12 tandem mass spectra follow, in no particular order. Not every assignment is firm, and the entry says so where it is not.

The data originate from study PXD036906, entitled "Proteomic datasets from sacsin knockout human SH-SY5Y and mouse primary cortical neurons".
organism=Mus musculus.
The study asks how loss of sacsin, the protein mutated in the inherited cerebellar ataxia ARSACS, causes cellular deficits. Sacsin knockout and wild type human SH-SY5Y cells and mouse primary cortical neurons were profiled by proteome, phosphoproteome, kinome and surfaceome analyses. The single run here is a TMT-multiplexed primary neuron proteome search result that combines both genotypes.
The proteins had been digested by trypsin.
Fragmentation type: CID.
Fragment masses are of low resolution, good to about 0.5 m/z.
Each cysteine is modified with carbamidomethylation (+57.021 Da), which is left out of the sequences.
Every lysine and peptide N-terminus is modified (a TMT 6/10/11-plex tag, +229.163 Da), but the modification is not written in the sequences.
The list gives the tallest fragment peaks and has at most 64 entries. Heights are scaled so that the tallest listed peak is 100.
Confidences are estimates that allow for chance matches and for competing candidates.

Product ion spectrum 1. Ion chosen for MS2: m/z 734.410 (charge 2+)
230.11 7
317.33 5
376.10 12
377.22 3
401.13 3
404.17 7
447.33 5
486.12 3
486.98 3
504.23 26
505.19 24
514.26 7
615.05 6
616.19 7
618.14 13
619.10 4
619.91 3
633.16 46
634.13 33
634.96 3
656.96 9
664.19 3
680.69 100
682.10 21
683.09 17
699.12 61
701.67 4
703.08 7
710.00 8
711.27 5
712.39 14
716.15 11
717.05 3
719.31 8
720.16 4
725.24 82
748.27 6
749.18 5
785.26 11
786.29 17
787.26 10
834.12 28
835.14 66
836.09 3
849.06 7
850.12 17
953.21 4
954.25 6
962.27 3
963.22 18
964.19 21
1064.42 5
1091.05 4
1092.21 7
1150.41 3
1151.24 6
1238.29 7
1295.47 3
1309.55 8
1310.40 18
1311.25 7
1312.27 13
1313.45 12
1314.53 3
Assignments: [(447.33, "y2 +AK"), (504.23, "y3 +G"), (633.16, "y4 +E"), (748.27, "y5 +D"), (962.27, "y7 +LT"), (1150.41, "y9 +ST"), (404.17, "b2 +SS"), (618.14, "b4 +TL"), (719.31, "b5 +T"), (834.12, "b6 +D"), (963.22, "b7 +E"), (486.12, "y3-H2O"), (615.05, "y4-H2O"), (616.19, "y4-NH3"), (376.10, "y1 or a2"), (619.10, "b4 isotope"), (720.16, "b5 isotope")]
Match: SSTLTDEGAK with an M+1 precursor
Probability correct: 99%
Calculated monoisotopic mass: 1465.8030 Da
Neutral mass: 1466.805 Da (M+1 peak)

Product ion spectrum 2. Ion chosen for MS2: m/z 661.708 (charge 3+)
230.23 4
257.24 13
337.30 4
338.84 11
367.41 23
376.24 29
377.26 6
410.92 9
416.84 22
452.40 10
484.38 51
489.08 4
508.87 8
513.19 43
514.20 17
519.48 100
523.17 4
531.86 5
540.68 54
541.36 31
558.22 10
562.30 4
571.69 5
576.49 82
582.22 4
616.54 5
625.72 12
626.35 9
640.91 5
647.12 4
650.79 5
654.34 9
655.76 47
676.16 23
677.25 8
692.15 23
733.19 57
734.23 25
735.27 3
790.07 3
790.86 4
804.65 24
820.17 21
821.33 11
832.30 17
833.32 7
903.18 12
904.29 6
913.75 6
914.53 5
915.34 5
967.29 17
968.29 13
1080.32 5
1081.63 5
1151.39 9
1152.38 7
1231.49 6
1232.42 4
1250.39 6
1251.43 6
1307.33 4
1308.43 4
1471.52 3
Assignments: [(376.24, "y1 +K"), (513.19, "y2 +H"), (257.24, "y2++"), (676.16, "y3 +Y"), (338.84, "y3++"), (733.19, "y4 +G"), (367.41, "y4++"), (832.30, "y5 +V"), (416.84, "y5++"), (903.18, "y6 +A"), (452.40, "y6++"), (508.87, "y7++ +L"), (582.22, "y8++ +F"), (489.08, "b3 +TSA"), (820.17, "b6 +SPF"), (967.29, "b7 +F"), (484.38, "b7++"), (1080.32, "b8 +L"), (540.68, "b8++"), (1151.39, "b9 +A"), (576.49, "b9++"), (1250.39, "b10 +V"), (625.72, "b10++"), (1307.33, "b11 +G"), (654.34, "b11++"), (804.65, "b13++ +YH"), (558.22, "b4-H2O"), (377.26, "y1 isotope"), (514.20, "y2 isotope"), (677.25, "y3 isotope"), (734.23, "y4 isotope"), (821.33, "b6 isotope"), (833.32, "y5 isotope"), (904.29, "y6 isotope"), (968.29, "b7 isotope"), (1152.38, "b9 isotope"), (1308.43, "b11 isotope")]
Match: TSASPFFLAVGYHK
Probability correct: 99%
Calculated monoisotopic mass: 1982.1031 Da
Neutral mass: 1982.102 Da

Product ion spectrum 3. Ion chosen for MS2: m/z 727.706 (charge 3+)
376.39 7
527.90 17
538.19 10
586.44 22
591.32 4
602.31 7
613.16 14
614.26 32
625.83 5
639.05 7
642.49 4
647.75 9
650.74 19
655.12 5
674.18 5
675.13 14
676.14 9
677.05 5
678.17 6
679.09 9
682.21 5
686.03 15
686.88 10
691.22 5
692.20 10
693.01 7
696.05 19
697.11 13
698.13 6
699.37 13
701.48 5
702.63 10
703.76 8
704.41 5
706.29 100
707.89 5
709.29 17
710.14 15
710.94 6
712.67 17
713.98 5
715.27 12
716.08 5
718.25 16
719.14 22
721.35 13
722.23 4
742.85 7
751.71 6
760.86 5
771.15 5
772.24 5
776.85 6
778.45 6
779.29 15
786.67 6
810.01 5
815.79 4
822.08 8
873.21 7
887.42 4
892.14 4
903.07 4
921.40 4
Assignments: [(538.19, "y4"), (639.05, "y5 +T"), (696.05, "y6 +G"), (675.13, "b4"), (586.44, "b8++"), (650.74, "b9++ +E"), (686.03, "b10++ +A"), (679.09, "y6-NH3"), (822.08, "b13++ or b5"), (721.35, "parent-H2O+++")]
Match: SNMIFSYVEAIGTPEHR with an M+1 precursor
Probability correct: 70%
Other possibilities: none of these, 30%
Neutral mass: 2180.096 Da (M+1 peak)

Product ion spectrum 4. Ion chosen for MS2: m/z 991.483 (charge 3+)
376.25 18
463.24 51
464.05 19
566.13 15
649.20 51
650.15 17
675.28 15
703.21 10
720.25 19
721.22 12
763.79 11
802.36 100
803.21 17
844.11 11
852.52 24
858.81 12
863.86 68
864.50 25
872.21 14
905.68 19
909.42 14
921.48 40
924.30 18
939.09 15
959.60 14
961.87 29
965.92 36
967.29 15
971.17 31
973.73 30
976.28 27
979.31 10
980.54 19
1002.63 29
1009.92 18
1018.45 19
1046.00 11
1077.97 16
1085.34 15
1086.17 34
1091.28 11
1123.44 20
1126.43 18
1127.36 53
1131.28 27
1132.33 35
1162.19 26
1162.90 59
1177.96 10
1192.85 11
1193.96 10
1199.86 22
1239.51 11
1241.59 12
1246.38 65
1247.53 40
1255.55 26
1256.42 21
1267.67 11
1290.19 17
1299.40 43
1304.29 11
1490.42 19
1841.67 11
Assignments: [(376.25, "y1 +K"), (463.24, "y2 +S"), (649.20, "y3 +W"), (720.25, "y4 +A"), (1239.51, "y8"), (863.86, "y12++"), (1841.67, "y13 +D"), (921.48, "y13++"), (1086.17, "y16++ +SIE"), (703.21, "b4"), (802.36, "b5 +V"), (1002.63, "b7 +SI"), (1246.38, "b9 +ED"), (1091.28, "b16++"), (1127.36, "b17++ +A"), (1162.90, "b18++ +A"), (1255.55, "b19++ +W"), (1299.40, "b20++ +S"), (1290.19, "b20-H2O++"), (464.05, "y2 isotope"), (650.15, "y3 isotope"), (803.21, "b5 isotope"), (1247.53, "b9 isotope")]
Match: NYPVVSIEDPFDQDDW[Dioxidation]AAWSK
Probability correct: 85%
Other possibilities: none of these, 15%
Calculated monoisotopic mass: 2971.4282 Da
Neutral mass: 2971.427 Da

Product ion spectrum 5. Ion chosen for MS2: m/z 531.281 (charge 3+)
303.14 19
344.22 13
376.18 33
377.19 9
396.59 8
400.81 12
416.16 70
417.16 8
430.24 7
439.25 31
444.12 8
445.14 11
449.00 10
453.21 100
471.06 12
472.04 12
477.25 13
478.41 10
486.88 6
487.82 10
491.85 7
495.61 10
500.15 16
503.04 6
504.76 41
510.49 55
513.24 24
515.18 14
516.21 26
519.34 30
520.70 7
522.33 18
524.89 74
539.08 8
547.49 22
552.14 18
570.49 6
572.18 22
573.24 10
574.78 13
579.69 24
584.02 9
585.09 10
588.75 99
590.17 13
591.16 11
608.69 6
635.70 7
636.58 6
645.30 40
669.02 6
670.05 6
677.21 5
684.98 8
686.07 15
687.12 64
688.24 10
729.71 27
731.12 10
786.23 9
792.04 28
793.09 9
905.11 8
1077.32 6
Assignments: [(303.14, "y2 +QR"), (416.16, "y3 +L"), (515.18, "y4 +V"), (572.18, "y5 +G"), (687.12, "y6 +D"), (344.22, "y6++"), (400.81, "y7++ +I"), (486.88, "y9++ +GD"), (608.69, "y11++ +QN[Deamidated]"), (677.21, "b4"), (792.04, "b5 +D"), (453.21, "b6++ +I"), (510.49, "b7++ +D"), (1077.32, "b8 +G"), (539.08, "b8++"), (588.75, "b9++ +V"), (645.30, "b10++ +L"), (444.12, "b6-H2O++"), (579.69, "b9-H2O++"), (477.25, "a2"), (417.16, "y3 isotope"), (573.24, "y5 isotope"), (688.24, "y6 isotope"), (793.09, "b5 isotope")]
Match: FQN[Deamidated]GDIDGVLQR
Probability correct: 98%
Calculated monoisotopic mass: 1590.8205 Da
Neutral mass: 1590.821 Da

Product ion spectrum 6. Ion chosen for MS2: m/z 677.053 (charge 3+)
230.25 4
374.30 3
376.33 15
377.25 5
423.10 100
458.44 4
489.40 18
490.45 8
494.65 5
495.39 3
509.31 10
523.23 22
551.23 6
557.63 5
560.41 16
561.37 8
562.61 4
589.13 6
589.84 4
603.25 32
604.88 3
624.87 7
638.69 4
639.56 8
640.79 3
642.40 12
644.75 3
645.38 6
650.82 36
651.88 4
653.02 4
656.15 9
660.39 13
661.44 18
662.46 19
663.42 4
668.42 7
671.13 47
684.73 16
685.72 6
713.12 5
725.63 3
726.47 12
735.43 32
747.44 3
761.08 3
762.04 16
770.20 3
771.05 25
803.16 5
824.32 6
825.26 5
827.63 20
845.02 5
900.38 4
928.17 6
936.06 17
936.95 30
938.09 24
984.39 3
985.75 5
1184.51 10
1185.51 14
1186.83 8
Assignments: [(376.33, "y1 +K"), (489.40, "y2 +L"), (560.41, "y3 +A"), (661.44, "y4 +T"), (1184.51, "y8"), (650.82, "y9++ +D"), (423.10, "b4++"), (458.44, "b5++ +A"), (523.23, "b6++ +E"), (603.25, "b7++ +C"), (684.73, "b8++ +Y"), (671.13, "parent-H2O+++"), (377.25, "y1 isotope"), (490.45, "y2 isotope"), (561.37, "y3 isotope")]
Match: AKADAECYTALK with an M+1 precursor
Probability correct: 99%
Calculated monoisotopic mass: 2027.1330 Da
Neutral mass: 2028.137 Da (M+1 peak)

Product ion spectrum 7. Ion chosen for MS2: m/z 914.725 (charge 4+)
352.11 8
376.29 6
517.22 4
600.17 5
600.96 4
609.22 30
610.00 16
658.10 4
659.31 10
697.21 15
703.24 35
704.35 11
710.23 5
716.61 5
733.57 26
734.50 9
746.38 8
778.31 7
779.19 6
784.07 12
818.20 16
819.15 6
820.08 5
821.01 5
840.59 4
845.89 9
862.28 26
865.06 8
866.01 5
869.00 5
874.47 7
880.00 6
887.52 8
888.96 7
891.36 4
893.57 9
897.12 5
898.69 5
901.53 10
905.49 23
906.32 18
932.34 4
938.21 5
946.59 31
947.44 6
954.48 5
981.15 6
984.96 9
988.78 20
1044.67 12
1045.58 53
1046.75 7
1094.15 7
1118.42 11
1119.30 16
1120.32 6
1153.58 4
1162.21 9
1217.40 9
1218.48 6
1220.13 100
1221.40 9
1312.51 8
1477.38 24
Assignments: [(376.29, "y1 +K"), (703.24, "y4 +PET"), (352.11, "y4++"), (818.20, "y5 +D"), (905.49, "y6 +S"), (517.22, "y7++ +Q"), (1217.40, "y9 +PS"), (609.22, "y9++"), (784.07, "y12++ +FSD"), (897.12, "y14++ +LI"), (954.48, "y15++ +D"), (733.57, "b11++"), (874.47, "b14++ +PNA"), (988.78, "b16++ +DL"), (1118.42, "b18++ +IF"), (1162.21, "b19++ +S"), (1220.13, "b20++ +D"), (704.35, "y4 isotope"), (819.15, "y5 isotope"), (1218.48, "y9 isotope")]
Match: LVNTAPVEHFQPNADLIFSDPSQSDPETK with an M+1 precursor
Probability correct: 85%
Other possibilities: LVN[Deamidated]TAPVEHFQPNADLIFSDPSQSDPETK, 5%; LVNTAPVEHFQPN[Deamidated]ADLIFSDPSQSDPETK, 5%
Calculated monoisotopic mass: 3653.8619 Da
Neutral mass: 3654.871 Da (M+1 peak)

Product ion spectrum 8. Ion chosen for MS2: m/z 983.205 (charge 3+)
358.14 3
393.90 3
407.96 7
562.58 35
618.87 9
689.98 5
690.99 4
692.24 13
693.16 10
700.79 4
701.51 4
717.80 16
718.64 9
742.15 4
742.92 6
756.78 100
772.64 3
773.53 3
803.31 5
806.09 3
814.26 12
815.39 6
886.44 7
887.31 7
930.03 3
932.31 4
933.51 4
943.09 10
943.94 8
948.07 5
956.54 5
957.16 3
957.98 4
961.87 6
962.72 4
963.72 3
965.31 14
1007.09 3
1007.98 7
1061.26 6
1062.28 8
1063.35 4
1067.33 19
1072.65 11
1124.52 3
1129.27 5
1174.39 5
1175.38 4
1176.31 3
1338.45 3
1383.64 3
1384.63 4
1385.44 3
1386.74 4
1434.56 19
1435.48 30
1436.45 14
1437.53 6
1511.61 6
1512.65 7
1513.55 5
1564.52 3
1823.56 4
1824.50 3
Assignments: [(689.98, "y5"), (803.31, "y6 +I"), (932.31, "y7 +E"), (1061.26, "y8 +E"), (1174.39, "y9 +I"), (1434.56, "y11 +PY"), (717.80, "y11++"), (358.14, "b2++ +KQ"), (814.26, "b3 +V"), (562.58, "b6++ +PPD"), (618.87, "b7++ +L"), (1383.64, "b8 +F"), (692.24, "b8++"), (1511.61, "b9 +Q"), (756.78, "b9++"), (886.44, "b11++ +PY"), (943.09, "b12++ +I"), (815.39, "b3 isotope"), (1175.38, "y9 isotope")]
Match: KQVPPDLFQPYIEEICQNLR with an M+2 precursor
Probability correct: 70%
Other possibilities: KQVPPDLFQ[Deamidated]PYIEEICQNLR with an M+1 precursor, 30%
Neutral mass: 2946.593 Da (M+2 peak)

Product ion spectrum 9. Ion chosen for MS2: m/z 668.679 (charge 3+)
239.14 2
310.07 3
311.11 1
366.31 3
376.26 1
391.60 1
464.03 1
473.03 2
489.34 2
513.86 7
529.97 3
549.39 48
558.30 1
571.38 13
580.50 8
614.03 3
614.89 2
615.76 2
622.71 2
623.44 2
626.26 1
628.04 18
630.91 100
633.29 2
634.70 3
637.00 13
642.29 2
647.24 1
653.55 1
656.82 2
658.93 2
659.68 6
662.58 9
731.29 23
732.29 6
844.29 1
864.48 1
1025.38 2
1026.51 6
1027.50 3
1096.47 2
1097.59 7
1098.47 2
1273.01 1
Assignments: [(731.29, "y7"), (366.31, "y7++"), (580.50, "b7++"), (637.00, "b8++ +L"), (571.38, "b7-H2O++"), (628.04, "b8-H2O++"), (662.58, "parent-H2O+++"), (732.29, "y7 isotope")]
Match: WLHDYNTLPGSSIDR with an M+1 precursor
Probability correct: 55%
Other possibilities: none of these, 45%
Neutral mass: 2003.015 Da (M+1 peak)

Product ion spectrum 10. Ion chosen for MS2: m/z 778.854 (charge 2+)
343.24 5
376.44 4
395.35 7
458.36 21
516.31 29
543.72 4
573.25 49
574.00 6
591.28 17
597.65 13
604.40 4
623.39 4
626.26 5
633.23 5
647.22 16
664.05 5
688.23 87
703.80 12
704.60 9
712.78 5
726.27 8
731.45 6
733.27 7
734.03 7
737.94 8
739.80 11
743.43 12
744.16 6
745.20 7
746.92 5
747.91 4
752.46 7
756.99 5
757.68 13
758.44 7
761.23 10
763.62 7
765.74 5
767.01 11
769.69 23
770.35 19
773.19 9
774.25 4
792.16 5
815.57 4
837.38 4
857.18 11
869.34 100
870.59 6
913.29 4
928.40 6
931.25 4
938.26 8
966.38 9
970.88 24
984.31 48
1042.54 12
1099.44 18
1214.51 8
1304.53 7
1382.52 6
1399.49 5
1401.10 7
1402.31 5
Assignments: [(626.26, "y5"), (869.34, "y7 +GW"), (984.31, "y8 +N[Deamidated]"), (1099.44, "y9 +D"), (1214.51, "y10 +D"), (343.24, "b1 +I"), (458.36, "b2 +D"), (573.25, "b3 +D"), (688.23, "b4 +N[Deamidated]"), (745.20, "b5 +G"), (931.25, "b6 +W"), (1382.52, "b10"), (966.38, "y8-H2O"), (913.29, "b6-H2O"), (769.69, "parent-H2O++")]
Match: IDDN[Deamidated]GWGCAYR
Probability correct: 99%
Calculated monoisotopic mass: 1555.6928 Da
Neutral mass: 1555.693 Da

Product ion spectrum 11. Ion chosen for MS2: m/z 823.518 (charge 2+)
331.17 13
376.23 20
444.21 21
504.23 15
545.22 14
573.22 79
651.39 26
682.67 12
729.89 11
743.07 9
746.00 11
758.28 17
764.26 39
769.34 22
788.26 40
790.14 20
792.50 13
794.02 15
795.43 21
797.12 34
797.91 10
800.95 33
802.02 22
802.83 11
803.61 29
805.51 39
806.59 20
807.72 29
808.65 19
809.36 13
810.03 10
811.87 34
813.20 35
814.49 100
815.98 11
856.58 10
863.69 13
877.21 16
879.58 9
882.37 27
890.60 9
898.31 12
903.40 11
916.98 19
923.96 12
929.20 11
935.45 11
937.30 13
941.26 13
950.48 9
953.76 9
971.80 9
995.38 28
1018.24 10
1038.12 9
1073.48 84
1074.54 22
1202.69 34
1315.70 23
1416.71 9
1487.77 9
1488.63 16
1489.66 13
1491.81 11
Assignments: [(376.23, "y1 +K"), (504.23, "y2 +Q"), (651.39, "y3 +F"), (764.26, "y4 +L"), (1073.48, "y7 +PVI"), (1202.69, "y8 +E"), (1315.70, "y9 +I"), (331.17, "b1 +T"), (444.21, "b2 +I"), (573.22, "b3 +E"), (769.34, "b5 +PV"), (882.37, "b6 +I"), (995.38, "b7 +L"), (545.22, "a3"), (814.49, "parent-H2O++"), (1074.54, "y7 isotope")]
Match: TIEPVILFQK
Probability correct: 99%
Calculated monoisotopic mass: 1645.0220 Da
Neutral mass: 1645.021 Da
Termini: one end was not made by the enzyme

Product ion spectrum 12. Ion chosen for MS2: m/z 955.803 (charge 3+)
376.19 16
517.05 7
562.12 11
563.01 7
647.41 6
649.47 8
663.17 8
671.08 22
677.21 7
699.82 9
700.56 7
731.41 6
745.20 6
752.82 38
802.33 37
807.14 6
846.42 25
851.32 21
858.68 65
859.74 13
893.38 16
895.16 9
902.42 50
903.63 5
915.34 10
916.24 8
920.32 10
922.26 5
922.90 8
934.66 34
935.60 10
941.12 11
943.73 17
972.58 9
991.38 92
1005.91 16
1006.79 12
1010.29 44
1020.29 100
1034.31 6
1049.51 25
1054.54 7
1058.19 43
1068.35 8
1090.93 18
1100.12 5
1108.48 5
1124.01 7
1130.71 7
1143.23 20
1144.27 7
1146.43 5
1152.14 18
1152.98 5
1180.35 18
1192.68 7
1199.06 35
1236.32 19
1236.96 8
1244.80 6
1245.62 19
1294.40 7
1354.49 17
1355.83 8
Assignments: [(376.19, "y1 +K"), (562.12, "y2 +W"), (1146.43, "b9"), (647.41, "b10++ +F"), (893.38, "b14++"), (1152.14, "b18++"), (1143.23, "b18-H2O++"), (1236.32, "b19-H2O++")]
Match: ASEPQFSGLFAFNCQCQTWK with an M+1 precursor
Probability correct: 65%
Other possibilities: none of these, 35%
Neutral mass: 2864.387 Da (M+1 peak)